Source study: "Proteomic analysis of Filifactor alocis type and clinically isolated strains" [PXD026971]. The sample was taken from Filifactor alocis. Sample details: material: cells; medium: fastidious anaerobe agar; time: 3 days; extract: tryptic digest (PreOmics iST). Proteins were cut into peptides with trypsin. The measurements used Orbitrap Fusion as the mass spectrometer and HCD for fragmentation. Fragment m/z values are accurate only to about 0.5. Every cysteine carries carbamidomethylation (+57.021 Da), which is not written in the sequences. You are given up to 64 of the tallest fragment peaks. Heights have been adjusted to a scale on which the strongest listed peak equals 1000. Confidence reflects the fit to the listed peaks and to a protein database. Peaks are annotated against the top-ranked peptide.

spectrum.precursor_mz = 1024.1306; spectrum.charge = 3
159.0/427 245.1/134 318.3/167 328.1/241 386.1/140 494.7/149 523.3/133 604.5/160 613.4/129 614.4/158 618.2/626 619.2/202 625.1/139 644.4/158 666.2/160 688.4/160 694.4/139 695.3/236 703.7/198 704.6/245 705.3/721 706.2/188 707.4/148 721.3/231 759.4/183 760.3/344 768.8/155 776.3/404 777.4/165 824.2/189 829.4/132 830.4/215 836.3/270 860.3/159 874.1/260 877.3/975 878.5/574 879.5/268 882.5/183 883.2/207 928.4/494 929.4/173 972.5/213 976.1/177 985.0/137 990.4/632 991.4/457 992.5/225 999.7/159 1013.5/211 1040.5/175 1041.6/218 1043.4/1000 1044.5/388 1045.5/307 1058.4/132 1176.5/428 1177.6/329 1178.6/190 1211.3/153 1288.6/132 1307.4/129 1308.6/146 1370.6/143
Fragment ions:
618.2  y6
705.3  y7
776.3  y8
877.3  y9
990.4  y10
1176.5  y11
1307.4  y12
666.2  b6
829.4  b7
928.4  b8
1043.4  b9
644.4  b11^2
882.5  b15^2
860.3  y9-17
972.5  y10-18
1370.6  b12-18
159.0  immonium W
619.2  y6 isotope
706.2  y7 isotope
777.4  y8 isotope
878.5  y9 isotope
929.4  b8 isotope
991.4  y10 isotope
1044.5  b9 isotope
1177.6  y11 isotope
Sequences that fit:
1. HGWIGDYVDPM(+15.99)TFLDMWITASGNNDAK: 95%
Calculated monoisotopic mass: 3069.3637 Da
Bonds covered: 12 of 26
Protein: ABC transporter, substrate-binding protein, family 5 (HMPREF0389_00804, D6GQ29)
Position in protein: 443-469
Species: Filifactor alocis
Precursor neutral mass: 3069.370 Da
Order taken from the database: H1-D6, P10-M11, T12-D15, G22-K27